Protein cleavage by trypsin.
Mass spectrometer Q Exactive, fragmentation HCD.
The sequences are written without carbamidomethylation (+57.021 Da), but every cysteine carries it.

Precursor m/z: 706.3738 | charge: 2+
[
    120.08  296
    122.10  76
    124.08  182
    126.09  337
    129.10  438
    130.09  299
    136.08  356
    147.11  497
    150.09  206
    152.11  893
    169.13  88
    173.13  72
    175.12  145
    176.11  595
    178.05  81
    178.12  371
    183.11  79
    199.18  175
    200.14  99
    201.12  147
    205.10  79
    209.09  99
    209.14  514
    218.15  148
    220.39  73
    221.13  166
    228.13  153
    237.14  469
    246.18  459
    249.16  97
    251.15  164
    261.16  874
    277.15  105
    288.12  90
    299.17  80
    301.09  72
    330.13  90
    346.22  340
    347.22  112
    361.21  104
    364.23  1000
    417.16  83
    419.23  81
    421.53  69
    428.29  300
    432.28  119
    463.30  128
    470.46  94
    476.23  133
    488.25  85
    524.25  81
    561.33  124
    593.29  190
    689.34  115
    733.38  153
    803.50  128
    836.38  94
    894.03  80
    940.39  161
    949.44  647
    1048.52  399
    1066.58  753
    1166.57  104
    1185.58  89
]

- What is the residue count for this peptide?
  The peptide has 13 residues.

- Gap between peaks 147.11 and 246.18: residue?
  The separation is 99.07, consistent with valine (V) at residue mass 99.07.

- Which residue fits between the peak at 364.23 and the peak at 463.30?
  The spacing of 99.07 matches valine (V), whose residue mass is 99.07.

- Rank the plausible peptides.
  LLHVSEASVDDVK
P(correct): 99%

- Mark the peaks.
  y1-H2O (129.10), y1-NH3 (130.09), y1 (147.11), a2 (199.18), y2 (246.18), internal-SEA (288.12), internal-VDD (330.13), y3 (361.21), b3 (364.23), internal-SVDD (417.16), b8++ (419.23), b4 (463.30), y4 (476.23), y11++ (593.29), y7 (733.38), y9 (949.44), y10 (1048.52), b11 (1166.57), y11 (1185.58)

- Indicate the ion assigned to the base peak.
  At m/z 364.23: b3, corresponding to the first 3 residues (LLH), charge 1+.

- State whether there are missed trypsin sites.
  No site was missed.

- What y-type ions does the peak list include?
  y1, y2, y3, y4, y7, y9, y10 and y11.